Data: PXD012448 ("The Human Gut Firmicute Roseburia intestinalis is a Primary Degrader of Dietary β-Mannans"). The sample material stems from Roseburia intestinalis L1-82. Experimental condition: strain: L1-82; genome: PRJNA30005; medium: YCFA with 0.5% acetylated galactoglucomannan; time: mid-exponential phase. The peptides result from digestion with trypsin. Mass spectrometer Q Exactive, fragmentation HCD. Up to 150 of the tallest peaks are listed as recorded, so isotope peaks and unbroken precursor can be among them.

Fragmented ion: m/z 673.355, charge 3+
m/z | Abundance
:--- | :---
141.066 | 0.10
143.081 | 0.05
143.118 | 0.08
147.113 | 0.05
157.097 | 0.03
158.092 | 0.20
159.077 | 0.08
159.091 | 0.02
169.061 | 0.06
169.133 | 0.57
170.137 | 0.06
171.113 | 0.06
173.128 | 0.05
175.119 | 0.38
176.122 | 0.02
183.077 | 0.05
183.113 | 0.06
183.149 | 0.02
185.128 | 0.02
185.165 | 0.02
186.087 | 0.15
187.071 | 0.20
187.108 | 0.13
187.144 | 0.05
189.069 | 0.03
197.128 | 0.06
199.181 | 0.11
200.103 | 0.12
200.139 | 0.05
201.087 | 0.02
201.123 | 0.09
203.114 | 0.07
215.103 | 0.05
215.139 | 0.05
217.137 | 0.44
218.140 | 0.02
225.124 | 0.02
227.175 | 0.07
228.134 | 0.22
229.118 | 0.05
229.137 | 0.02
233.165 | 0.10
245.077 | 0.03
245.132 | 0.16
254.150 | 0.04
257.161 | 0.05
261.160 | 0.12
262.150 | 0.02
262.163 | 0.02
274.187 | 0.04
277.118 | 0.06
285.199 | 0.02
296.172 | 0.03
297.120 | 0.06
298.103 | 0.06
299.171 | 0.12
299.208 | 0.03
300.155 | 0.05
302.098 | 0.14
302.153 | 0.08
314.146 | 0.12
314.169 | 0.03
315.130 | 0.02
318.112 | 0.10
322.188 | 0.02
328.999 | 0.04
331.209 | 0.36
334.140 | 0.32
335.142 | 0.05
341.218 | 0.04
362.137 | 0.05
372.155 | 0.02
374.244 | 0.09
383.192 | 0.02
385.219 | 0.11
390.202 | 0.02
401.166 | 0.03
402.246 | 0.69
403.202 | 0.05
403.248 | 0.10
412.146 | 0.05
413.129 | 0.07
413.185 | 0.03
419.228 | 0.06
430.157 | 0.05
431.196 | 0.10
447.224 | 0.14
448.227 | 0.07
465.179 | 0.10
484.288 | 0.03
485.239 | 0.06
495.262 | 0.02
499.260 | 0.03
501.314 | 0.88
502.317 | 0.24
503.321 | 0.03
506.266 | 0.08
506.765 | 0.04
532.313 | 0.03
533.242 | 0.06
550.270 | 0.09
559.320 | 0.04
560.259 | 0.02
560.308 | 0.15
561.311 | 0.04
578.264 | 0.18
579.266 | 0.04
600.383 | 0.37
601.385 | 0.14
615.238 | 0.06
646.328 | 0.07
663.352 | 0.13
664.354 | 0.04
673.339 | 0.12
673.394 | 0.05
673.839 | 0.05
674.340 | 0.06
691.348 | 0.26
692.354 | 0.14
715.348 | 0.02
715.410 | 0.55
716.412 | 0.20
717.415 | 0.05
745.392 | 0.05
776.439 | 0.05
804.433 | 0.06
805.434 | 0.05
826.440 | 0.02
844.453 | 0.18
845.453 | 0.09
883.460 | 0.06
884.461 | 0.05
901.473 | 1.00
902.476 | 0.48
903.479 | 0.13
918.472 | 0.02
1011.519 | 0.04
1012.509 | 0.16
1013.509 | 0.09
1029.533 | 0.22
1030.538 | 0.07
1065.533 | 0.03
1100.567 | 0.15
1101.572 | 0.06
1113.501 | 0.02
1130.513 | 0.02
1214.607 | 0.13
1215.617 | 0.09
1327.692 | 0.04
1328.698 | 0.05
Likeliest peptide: LMGEFLINAQGEDVVAGVR
Estimated confidence: 0.99
Other possibilities: nothing close
Mods: none; Chemical formula: C88H144N24O28S; Monoisotopic mass: 2017.0303 Da; Intensity explained: 81%; Backbone bonds with an ion: 17 of 18; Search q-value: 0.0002; Protein match: Pyruvate, phosphate dikinase (ppdK, A0AAQ2UFV3); Taxon: Roseburia intestinalis; Neutral mass: 2017.043 Da; Order not fixed by the main ion series: L1-M2
Peak identities: y9 = 901.473 | y5 = 501.314 | y4 = 402.246 | y7 = 715.410 | y9 isotope = 902.476 | a2 = 217.137 | y1 = 175.119 | y6 = 600.383 | y3 = 331.209 | internal-GEF = 334.140 | b6 = 691.348 | y5 isotope = 502.317 | internal-IN = 228.134 | y10 = 1029.533 | y7 isotope = 716.412 | y1-NH3 = 158.092 | internal-GE = 187.071 | y8 = 844.453 | b5 = 578.264 | b2 = 245.132 | y10-NH3 = 1012.509 | internal-NA = 186.087 | y11 = 1100.567 | b6 isotope = 692.354 | y6 isotope = 601.385 | internal-GEFL = 447.224 | internal-GED = 302.098 | y9 2nd isotope = 903.479 | y12 = 1214.607 | internal-DV-CO = 187.108 | a6 = 663.352 | internal-FL = 261.160 | internal-NAQ = 314.146 | internal-INA = 299.171 | internal-AQ = 200.103 | y4-NH3 = 385.219 | internal-LI-CO = 199.181 | y4 isotope = 403.248 | internal-MGE = 318.112 | internal-FL-CO = 233.165 | internal-MGEF = 465.179 | b4 = 431.196 | y12 isotope = 1215.617 | y10-NH3 isotope = 1013.509 | internal-FLI = 374.244 | y8 isotope = 845.453 | a5 = 550.270 | internal-GE-CO = 159.077 | y10-H2O 2+ = 506.266 | internal-VA-CO = 143.118 | b3 = 302.153 | internal-LI = 227.175 | y10 isotope = 1030.538 | internal-GEFL isotope = 448.227 | y9-H2O = 883.460 | internal-VA = 171.113 | internal-QGE-H2O = 297.120 | y11 isotope = 1101.572 | b7 = 804.433 | internal-GE-H2O = 169.061 | internal-EF = 277.118 | b7 isotope = 805.434 | internal-IN-CO = 200.139 | internal-QGED = 430.157 | y7 2nd isotope = 717.415 | y2-NH3 = 257.161 | y13 isotope = 1328.698 | y9-H2O isotope = 884.461 | internal-DV = 215.103 | a7 = 776.439 | internal-GEF isotope = 335.142 | a4 = 403.202 | y10-H2O 2+ isotope = 506.765 | b5 isotope = 579.266 | internal-LIN = 341.218 | a6 isotope = 664.354 | y2 = 274.187 | y13 = 1327.692 | y10-H2O = 1011.519 | internal-ED = 245.077 | internal-MG = 189.069 | internal-GV = 157.097 | b4-H2O = 413.185 | y5-NH3 = 484.288 | internal-DVV = 314.169 | y5 2nd isotope = 503.321 | internal-GEDV = 401.166 | b8 = 918.472 | y8-H2O = 826.440 | y1 isotope = 176.122 | internal-EFL = 390.202 | b5-H2O = 560.259 | internal-FL isotope = 262.163 | internal-QGE = 315.130 | internal-IN isotope = 229.137 | a2 isotope = 218.140